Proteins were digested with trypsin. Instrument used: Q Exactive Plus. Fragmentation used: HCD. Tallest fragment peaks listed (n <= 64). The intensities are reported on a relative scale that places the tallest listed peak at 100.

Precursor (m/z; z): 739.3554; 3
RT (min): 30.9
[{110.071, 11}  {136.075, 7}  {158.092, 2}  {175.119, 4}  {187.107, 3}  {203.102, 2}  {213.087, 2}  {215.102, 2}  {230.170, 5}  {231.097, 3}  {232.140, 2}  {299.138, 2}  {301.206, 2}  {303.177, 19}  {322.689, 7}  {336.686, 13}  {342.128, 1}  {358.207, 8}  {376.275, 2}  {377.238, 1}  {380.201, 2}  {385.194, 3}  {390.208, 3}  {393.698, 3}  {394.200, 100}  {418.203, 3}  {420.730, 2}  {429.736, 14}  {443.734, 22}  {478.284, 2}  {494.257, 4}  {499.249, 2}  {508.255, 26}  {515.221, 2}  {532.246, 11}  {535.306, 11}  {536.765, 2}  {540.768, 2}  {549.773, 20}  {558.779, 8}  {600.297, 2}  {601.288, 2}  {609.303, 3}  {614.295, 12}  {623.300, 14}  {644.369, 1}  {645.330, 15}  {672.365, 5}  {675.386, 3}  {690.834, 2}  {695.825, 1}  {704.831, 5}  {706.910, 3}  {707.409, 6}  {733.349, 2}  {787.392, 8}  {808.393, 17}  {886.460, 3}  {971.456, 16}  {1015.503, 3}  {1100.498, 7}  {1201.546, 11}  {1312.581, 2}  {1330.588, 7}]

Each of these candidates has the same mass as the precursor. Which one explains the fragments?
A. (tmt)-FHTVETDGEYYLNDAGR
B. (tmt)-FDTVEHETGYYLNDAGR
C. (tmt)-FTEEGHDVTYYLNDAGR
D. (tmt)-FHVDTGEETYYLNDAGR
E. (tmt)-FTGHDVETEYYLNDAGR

The answer is E. b and y ion matches: 13 for A, 11 for B, 13 for C, 19 for D and 25 for E.

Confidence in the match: very strong, 99%
What each peak is:
imm(H) 110.071
imm(Y) 136.075
y1-NH3 158.092
y1 175.119
internal DV-CO 187.107
internal ET-CO 203.102
internal ET-H2O 213.087
internal DV 215.102
cleaved tag 230.170
internal ET 231.097
y2 232.140
y3 303.177
b4++ 336.686
b1 377.238
b5-H2O++ 385.194
b5++ 394.200
y4 418.203
b6++ 443.734
b2 478.284
b7-H2O++ 499.249
b7++ 508.255
y5-NH3 515.221
y5 532.246
b3 535.306
b8-H2O++ 549.773
b8++ 558.779
b9-H2O++ 614.295
b9++ 623.300
a4 644.369
y6 645.330
b4 672.365
b10-H2O++ 695.825
b10++ 704.831
prec-H2O+++ 733.349
b5 787.392
y7 808.393
b6 886.460
y8 971.456
b7 1015.503
y9 1100.498
y10 1201.546
y11-H2O 1312.581
y11 1330.588